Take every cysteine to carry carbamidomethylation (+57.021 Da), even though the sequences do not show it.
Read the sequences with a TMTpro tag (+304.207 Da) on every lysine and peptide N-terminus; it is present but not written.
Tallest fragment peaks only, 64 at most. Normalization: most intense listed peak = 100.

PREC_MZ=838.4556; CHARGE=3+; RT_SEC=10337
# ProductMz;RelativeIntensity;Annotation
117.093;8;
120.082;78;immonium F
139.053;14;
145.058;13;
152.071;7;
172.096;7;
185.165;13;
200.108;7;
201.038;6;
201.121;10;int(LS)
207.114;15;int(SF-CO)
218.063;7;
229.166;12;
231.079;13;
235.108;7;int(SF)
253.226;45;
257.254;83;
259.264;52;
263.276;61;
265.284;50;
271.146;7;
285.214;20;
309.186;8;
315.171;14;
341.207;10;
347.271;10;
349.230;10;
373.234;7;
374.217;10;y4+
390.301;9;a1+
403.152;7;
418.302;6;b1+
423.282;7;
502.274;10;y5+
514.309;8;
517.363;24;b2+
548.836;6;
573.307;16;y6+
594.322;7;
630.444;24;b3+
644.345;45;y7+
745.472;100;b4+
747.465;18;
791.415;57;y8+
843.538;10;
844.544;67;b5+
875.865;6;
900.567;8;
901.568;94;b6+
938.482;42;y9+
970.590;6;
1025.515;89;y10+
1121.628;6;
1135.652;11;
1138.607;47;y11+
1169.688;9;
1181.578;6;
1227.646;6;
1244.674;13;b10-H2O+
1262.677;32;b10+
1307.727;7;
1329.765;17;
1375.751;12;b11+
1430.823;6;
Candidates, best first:
- IVLDVGCGSGILSFFAAQAGAR	99%
Elemental formula: C106[13C]7H182N28[15N]2O32S
Monoisotopic mass: 2512.3433 Da
Error: +0.7 ppm
Matched intensity: 56%
Source protein: Histone-arginine methyltransferase CARM1 (Carm1, A0A8C2MYC8)
Location: 188-209
Organism: Cricetulus griseus
Neutral mass: 2512.345 Da

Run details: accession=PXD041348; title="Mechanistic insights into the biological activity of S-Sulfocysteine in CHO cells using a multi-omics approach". The material is from Cricetulus griseus. Conditions of this sample: run type: fraction series; strain: CHO-K1 GS; material: cells; extract: tryptic peptides, high pH reversed-phase fraction; fraction: fraction 1. The proteins underwent trypsin digestion. The spectra were recorded on timsTOF Pro.